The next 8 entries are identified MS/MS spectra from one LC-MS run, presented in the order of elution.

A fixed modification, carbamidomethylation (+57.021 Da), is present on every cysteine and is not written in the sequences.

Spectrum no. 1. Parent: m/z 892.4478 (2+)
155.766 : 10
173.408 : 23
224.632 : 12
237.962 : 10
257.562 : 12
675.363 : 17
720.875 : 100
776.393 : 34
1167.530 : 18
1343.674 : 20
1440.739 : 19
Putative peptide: SQQPPGHYLTPAQFGR, probability 90%
PTMs: none | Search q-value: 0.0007 | Protein's organism: Ferrimicrobium acidiphilum | Order not fixed by the main ion series: S1-Q3, P5-L9, P11-R16
Marked peaks: [(675.363, "y6"), (776.393, "y7"), (1343.674, "y12"), (1440.739, "y13"), (720.875, "y13 2+")]

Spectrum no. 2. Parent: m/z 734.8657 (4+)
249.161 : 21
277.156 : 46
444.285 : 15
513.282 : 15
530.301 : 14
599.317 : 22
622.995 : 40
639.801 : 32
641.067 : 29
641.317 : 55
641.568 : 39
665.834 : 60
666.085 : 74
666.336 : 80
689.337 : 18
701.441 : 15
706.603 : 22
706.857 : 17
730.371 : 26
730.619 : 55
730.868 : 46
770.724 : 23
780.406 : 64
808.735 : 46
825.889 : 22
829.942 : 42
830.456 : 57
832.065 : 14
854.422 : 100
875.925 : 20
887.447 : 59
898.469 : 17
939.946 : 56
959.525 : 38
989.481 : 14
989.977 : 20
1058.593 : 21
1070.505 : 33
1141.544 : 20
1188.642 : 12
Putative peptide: LYVHDVNNDAHVGDTVEVEETRPLSK, probability 90%
PTMs: none | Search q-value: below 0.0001 | Protein's organism: Ferrimicrobium acidiphilum | Order not fixed by the main ion series: D5-D9, G13-T15, V16-E17, T21-R22, P23-K26
Marked peaks: [(444.285, "y4"), (701.441, "y6"), (959.525, "y8"), (1058.593, "y9"), (780.406, "y14 2+"), (829.942, "y15 2+"), (898.469, "y16 2+"), (599.317, "y16 3+"), (622.995, "y17 3+"), (808.735, "y22 3+"), (854.422, "y23 3+"), (641.067, "y23 4+"), (887.447, "y24 3+"), (665.834, "y24 4+"), (706.603, "y25 4+"), (277.156, "b2"), (513.282, "b4"), (1070.505, "b9"), (1141.544, "b10"), (639.801, "b11 2+"), (689.337, "b12 2+"), (825.889, "b15 2+"), (939.946, "b17 2+"), (989.481, "b18 2+"), (249.161, "a2"), (730.371, "p-H2O 4+"), (730.619, "p-NH3 4+"), (641.317, "y23 4+ M+1"), (641.568, "y23 4+ M+2"), (666.085, "y24 4+ M+1"), (666.336, "y24 4+ M+2"), (706.857, "y25 4+ M+1"), (730.868, "p-NH3 4+ M+1"), (989.977, "b18 2+ M+1")]

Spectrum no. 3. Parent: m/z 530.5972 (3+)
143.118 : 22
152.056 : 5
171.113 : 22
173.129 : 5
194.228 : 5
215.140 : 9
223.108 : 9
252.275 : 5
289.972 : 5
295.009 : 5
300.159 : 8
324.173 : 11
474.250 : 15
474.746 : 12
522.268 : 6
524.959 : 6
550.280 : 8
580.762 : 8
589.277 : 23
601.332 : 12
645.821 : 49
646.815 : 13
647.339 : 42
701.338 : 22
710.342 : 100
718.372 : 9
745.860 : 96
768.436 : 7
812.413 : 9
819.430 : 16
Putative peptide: VAELDDSLADTERR, probability 90%
PTMs: none | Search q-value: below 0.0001 | Protein's organism: Ferrimicrobium acidiphilum | Order not fixed by the main ion series: S7-R14
Marked peaks: [(474.250, "y8 2+"), (589.277, "y10 2+"), (645.821, "y11 2+"), (710.342, "y12 2+"), (745.860, "y13 2+"), (171.113, "b2"), (300.159, "b3"), (580.762, "y10-NH3 2+"), (701.338, "y12-H2O 2+"), (143.118, "a2")]

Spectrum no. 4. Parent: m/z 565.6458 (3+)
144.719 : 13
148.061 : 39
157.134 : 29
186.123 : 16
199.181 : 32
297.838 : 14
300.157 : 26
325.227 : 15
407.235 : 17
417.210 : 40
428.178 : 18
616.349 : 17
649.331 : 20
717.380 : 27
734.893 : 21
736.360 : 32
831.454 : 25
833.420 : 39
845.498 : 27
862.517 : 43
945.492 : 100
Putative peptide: LIGVHLTGAPSGWTSAK, probability 90%
PTMs: none | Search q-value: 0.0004 | Protein's organism: Ferrimicrobium acidiphilum | Order not fixed by the main ion series: G3-A9, G12-K17
Marked peaks: [(649.331, "y6"), (736.360, "y7"), (833.420, "y8"), (417.210, "y8 2+"), (734.893, "y15 2+"), (862.517, "b9"), (199.181, "a2")]

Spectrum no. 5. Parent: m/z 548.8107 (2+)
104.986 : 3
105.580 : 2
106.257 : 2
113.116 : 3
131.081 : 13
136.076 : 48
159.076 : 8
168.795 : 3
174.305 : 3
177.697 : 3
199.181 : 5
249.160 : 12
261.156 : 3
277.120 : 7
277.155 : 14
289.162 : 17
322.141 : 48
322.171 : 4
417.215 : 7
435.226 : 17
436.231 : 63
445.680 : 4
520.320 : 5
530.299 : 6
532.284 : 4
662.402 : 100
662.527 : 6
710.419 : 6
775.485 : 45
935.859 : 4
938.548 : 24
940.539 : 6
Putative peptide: SAYLLLFGGR, probability 99%
PTMs: none | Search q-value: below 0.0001 | Protein's organism: Ferrimicrobium acidiphilum | Order not fixed by the main ion series: S1-A2, G8-R10
Marked peaks: [(289.162, "y3"), (436.231, "y4"), (662.402, "y6"), (775.485, "y7"), (938.548, "y8"), (159.076, "b2"), (322.141, "b3"), (435.226, "b4"), (532.284, "y5-NH3"), (417.215, "b4-H2O"), (530.299, "b5-H2O"), (131.081, "a2"), (249.160, "int. YL-CO"), (277.155, "int. YL"), (136.076, "immonium Y")]

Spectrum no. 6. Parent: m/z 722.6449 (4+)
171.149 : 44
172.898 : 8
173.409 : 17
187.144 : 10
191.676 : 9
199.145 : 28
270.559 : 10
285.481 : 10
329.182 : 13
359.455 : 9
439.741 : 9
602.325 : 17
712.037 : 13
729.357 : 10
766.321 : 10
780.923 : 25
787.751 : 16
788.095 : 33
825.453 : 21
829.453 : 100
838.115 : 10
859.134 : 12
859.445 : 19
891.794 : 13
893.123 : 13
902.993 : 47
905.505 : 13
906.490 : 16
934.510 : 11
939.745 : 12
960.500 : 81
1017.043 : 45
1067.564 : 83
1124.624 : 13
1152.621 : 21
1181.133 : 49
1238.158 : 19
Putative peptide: VVNTLGGITIDFPTALKDHYSGLNITK, probability 90%
PTMs: none | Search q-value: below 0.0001 | Protein's organism: Ferrimicrobium acidiphilum | Order not fixed by the main ion series: G7-I8, T14-K27
Marked peaks: [(780.923, "y14 2+"), (829.453, "y15 2+"), (902.993, "y16 2+"), (602.325, "y16 3+"), (960.500, "y17 2+"), (1017.043, "y18 2+"), (1067.564, "y19 2+"), (712.037, "y19 3+"), (1152.621, "y21 2+"), (1181.133, "y22 2+"), (787.751, "y22 3+"), (825.453, "y23 3+"), (859.134, "y24 3+"), (199.145, "b2"), (439.741, "y8-NH3 2+"), (171.149, "a2"), (329.182, "int. NTL")]

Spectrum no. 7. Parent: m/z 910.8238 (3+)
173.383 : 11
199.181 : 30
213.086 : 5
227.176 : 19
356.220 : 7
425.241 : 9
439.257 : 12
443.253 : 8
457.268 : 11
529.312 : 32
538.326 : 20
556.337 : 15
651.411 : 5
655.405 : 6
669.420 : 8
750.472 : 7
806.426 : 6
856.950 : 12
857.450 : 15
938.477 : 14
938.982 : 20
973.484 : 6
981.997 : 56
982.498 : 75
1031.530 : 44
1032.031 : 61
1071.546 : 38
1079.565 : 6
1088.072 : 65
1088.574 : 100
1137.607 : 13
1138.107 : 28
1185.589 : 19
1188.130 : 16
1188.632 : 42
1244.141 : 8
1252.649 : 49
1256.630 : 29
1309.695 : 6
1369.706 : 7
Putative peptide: IIETVLVSYTELIANPTSAADPEKR, probability 99%
PTMs: none | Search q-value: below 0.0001 | Protein's organism: Ferrimicrobium acidiphilum | Order not fixed by the main ion series: E11-L12, P16-D21, P22-R25
Marked peaks: [(529.312, "y4"), (1071.546, "y10"), (1185.589, "y11"), (1256.630, "y12"), (1369.706, "y13"), (806.426, "y15 2+"), (856.950, "y16 2+"), (938.477, "y17 2+"), (981.997, "y18 2+"), (1031.530, "y19 2+"), (1088.072, "y20 2+"), (1137.607, "y21 2+"), (1188.130, "y22 2+"), (1252.649, "y23 2+"), (227.176, "b2"), (356.220, "b3"), (457.268, "b4"), (556.337, "b5"), (669.420, "b6"), (973.484, "y18-NH3 2+"), (1079.565, "y20-NH3 2+"), (1244.141, "y23-NH3 2+"), (439.257, "b4-H2O"), (538.326, "b5-H2O"), (651.411, "b6-H2O"), (750.472, "b7-H2O"), (199.181, "a2"), (213.086, "int. DP"), (443.253, "int. IETV"), (857.450, "y16 2+ M+1"), (938.982, "y17 2+ M+1"), (982.498, "y18 2+ M+1"), (1032.031, "y19 2+ M+1"), (1088.574, "y20 2+ M+1"), (1138.107, "y21 2+ M+1"), (1188.632, "y22 2+ M+1")]

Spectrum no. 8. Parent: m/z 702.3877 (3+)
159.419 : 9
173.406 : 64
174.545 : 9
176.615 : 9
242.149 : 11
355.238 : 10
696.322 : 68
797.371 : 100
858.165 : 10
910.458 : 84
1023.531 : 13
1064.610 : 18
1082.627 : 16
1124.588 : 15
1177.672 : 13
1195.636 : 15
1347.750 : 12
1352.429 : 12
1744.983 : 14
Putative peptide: AGLLASVGAGIATLITPSDYSK, probability 90%
PTMs: none | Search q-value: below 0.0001 | Protein's organism: Ferrimicrobium acidiphilum | Order not fixed by the main ion series: A1-L3, A5-I11, P17-K22
Marked peaks: [(696.322, "y6"), (797.371, "y7"), (910.458, "y8"), (1023.531, "y9"), (1124.588, "y10"), (1195.636, "y11"), (242.149, "b3"), (355.238, "b4"), (1082.627, "b13"), (1064.610, "b13-H2O")]

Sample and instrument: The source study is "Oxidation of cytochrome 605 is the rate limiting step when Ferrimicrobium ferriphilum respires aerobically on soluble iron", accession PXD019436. Species: Ferrimicrobium acidiphilum DSM 19497. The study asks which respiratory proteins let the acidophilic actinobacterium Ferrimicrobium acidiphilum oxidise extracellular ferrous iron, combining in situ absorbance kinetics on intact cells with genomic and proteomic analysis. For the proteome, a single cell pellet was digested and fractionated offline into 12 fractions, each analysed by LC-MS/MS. Sample details: strain: DSM 19497; material: cells. Proteins were proteolysed with trypsin. Fragmentation: HCD; instrument: Orbitrap Fusion.